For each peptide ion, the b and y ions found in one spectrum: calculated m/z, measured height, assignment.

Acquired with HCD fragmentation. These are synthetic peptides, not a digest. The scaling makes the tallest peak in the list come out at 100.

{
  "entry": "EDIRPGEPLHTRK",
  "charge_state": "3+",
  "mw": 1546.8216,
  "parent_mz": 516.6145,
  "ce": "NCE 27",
  "mz": [147.11,271.16,376.23,404.26,504.26,517.79,541.32,572.79,652.38,654.40,701.37,709.90,751.46,797.38,1007.52],
  "i": [17.0,60.1,100.0,31.7,14.9,16.8,71.3,16.1,21.6,11.6,19.6,11.9,15.7,79.7,26.0],
  "label": ["y1+","y4++","y6++","y3+","b9++","y9++","y4+","b10++","y11++","y5+","b12++","y12++","y6+","b7+","b9+"]
}

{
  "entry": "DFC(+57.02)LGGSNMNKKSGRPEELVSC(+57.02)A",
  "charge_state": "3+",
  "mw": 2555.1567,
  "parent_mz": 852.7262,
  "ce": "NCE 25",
  "mz": [250.09,263.10,337.12,423.13,853.42,982.47,1010.98,1061.00,1067.52,1110.53,1147.54,1154.05],
  "i": [10.9,4.2,9.8,11.6,100.0,7.5,40.8,7.8,17.5,16.8,13.1,12.7],
  "label": ["y2+","b2+","y3+","b3+","y15++","y18++","y19++","b19++","y20++","b20++","y21++","b21++"]
}

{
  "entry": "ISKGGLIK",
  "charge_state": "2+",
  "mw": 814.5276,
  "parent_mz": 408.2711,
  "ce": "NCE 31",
  "mz": [147.11,201.12,244.17,260.20,308.21,329.22,373.28,487.32,615.42],
  "i": [98.7,14.9,1.6,86.5,2.4,100.0,69.9,22.4,12.9],
  "label": ["y1+","b2+","y5++","y2+","y6++","b3+","y3+","y5+","y6+"]
}

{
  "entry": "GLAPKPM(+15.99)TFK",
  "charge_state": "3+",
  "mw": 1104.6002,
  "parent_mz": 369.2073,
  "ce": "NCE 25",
  "mz": [147.11,171.11,242.15,294.18,320.16,384.21,395.23,432.74,468.25,542.26,639.32,767.41,864.46],
  "i": [39.6,57.6,7.3,2.8,1.9,17.7,2.8,84.5,100.0,1.1,86.2,13.0,2.8],
  "label": ["y1+","b2+","b3+","y2+","y5++","y6++","y3+","y7++","y8++","y4+","y5+","y6+","y7+"]
}

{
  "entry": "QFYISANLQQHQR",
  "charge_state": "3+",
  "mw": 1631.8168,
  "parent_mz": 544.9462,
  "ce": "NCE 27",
  "mz": [175.12,220.62,276.13,284.65,303.18,348.68,405.22,439.20,440.24,462.24,497.76,541.28,568.30,597.82,679.35,696.35,729.86,752.89,809.44,824.39,923.48,994.52,1081.55,1194.63],
  "i": [3.9,1.2,6.1,0.4,7.3,1.4,5.0,2.9,9.3,9.7,16.3,100.0,13.6,37.3,34.8,14.6,0.2,4.8,5.2,0.4,3.8,1.4,5.5,0.6],
  "label": ["y1+","y3++","b2+","y4++","y2+","y5++","y6++","b3+","y3+","y7++","y8++","y9++","y4+","y10++","y11++","y5+","b12++","y12++","y6+","b7+","y7+","y8+","y9+","y10+"]
}

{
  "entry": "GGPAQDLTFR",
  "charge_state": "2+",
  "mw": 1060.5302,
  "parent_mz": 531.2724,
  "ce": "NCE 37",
  "mz": [115.05,175.12,212.10,283.14,322.19,411.20,423.24,474.25,536.32,651.35,779.40,850.44,947.49],
  "i": [3.2,27.9,50.2,14.2,10.1,1.6,21.6,25.8,55.9,78.8,100.0,85.7,7.5],
  "label": ["b2+","y1+","b3+","b4+","y2+","b5+","y3+","y8++","y4+","y5+","y6+","y7+","y8+"]
}

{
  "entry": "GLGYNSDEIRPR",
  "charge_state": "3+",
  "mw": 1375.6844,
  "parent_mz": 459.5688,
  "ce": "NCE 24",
  "mz": [171.11,175.12,228.13,271.18,272.17,335.70,391.20,393.22,428.27,436.73,493.75,541.36,575.29,603.80,660.34,670.40,785.43,872.46,986.50],
  "i": [7.2,0.2,1.6,1.1,0.7,1.9,0.2,0.4,0.1,2.6,12.5,0.7,8.6,100.0,0.1,0.4,0.1,0.1,0.1],
  "label": ["b2+","y1+","b3+","y4++","y2+","y5++","b4+","y6++","y3+","y7++","y8++","y4+","y9++","y10++","y11++","y5+","y6+","y7+","y8+"]
}

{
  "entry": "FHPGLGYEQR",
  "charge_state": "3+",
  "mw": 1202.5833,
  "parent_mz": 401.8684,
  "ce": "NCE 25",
  "mz": [152.09,175.12,216.61,220.11,276.65,285.13,298.15,303.18,305.16,326.66,382.19,383.20,386.69,432.22,439.21,460.24,528.76,552.29,595.28,609.31,652.30,765.39,772.38,822.41,901.42],
  "i": [0.5,11.8,1.4,0.5,1.0,46.2,13.2,53.3,3.9,2.0,1.0,0.7,2.4,100.0,17.2,4.0,0.2,13.2,23.1,50.1,27.6,0.8,8.4,1.8,0.4],
  "label": ["y2++","y1+","y3++","b4++","b5++","b2+","y4++","y2+","b6++","y5++","b3+","y6++","b7++","y3+","b4+","y8++","y9++","b5+","y4+","b6+","y5+","y6+","b7+","y7+","b8+"]
}